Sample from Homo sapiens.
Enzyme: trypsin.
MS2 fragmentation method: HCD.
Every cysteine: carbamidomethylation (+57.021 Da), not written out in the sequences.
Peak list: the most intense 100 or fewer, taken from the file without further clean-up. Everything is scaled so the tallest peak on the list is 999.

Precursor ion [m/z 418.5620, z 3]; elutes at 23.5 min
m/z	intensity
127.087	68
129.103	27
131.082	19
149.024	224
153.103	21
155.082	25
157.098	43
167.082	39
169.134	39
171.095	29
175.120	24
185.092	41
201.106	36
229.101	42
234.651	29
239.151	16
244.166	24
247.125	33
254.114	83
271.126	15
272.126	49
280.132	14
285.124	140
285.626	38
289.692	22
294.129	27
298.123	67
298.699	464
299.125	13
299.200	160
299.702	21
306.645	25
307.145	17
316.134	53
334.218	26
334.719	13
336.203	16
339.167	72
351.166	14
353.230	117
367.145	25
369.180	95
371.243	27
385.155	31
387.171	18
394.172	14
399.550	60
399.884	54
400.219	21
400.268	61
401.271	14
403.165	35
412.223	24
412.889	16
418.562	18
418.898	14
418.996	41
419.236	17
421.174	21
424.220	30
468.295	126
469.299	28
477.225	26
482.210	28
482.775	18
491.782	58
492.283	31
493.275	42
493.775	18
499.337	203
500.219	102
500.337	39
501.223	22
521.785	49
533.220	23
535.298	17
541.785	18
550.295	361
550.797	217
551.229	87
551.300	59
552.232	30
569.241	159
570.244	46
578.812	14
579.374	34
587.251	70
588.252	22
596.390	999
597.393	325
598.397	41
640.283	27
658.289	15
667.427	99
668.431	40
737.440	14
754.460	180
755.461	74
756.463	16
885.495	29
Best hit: PSSPMSAPVRPK
How sure: 0.99
Mods: none
Formula: C54H92N16O16S
Monoisotopic mass: 1252.6598 Da
Intensity explained: 64%
Backbone bonds with an ion: 10 of 11
Source protein: 5'-AMP-activated protein kinase subunit gamma-2 (PRKAG2, Q9UGJ0)
Residues: 85-96
Organism: Homo sapiens
Precursor neutral mass: 1252.664 Da
Ion assignments: 129.103 (y1-H2O), 157.098 (a2), 167.082 (b2-H2O), 185.092 (b2), 201.106 (int. PM-CO), 229.101 (int. PM), 244.166 (y2), 254.114 (b3-H2O), 272.126 (b3), 298.123 (int. SPM-H2O), 298.699 (y5 2+), 299.125 (int. SPM-H2O isotope), 299.200 (y5 2+ isotope), 299.702 (y5 2+ 2nd isotope), 316.134 (int. SPM), 334.218 (y6 2+), 334.719 (y6 2+ isotope), 351.166 (b4-H2O), 353.230 (int. PVR), 369.180 (b4), 387.171 (int. PMSA), 400.268 (y3), 401.271 (y3 isotope), 403.165 (int. SSPM), 412.889 (p-NH3 3+), 418.562 (p 3+), 418.898 (p 3+ isotope), 419.236 (p 3+ 2nd isotope), 482.210 (b5-H2O), 482.775 (y9-H2O 2+), 491.782 (y9 2+), 492.283 (y9 2+ isotope), 499.337 (y4), 500.219 (b5), 500.337 (y4 isotope), 501.223 (b5 isotope), 535.298 (y10 2+), 569.241 (b6-H2O), 570.244 (b6-H2O isotope), 578.812 (y11 2+), 587.251 (b6), 588.252 (b6 isotope), 596.390 (y5), 597.393 (y5 isotope), 598.397 (y5 2nd isotope), 640.283 (b7-H2O), 658.289 (b7), 667.427 (y6), 668.431 (y6 isotope), 737.440 (y7-NH3), 754.460 (y7), 755.461 (y7 isotope), 756.463 (y7 2nd isotope), 885.495 (y8)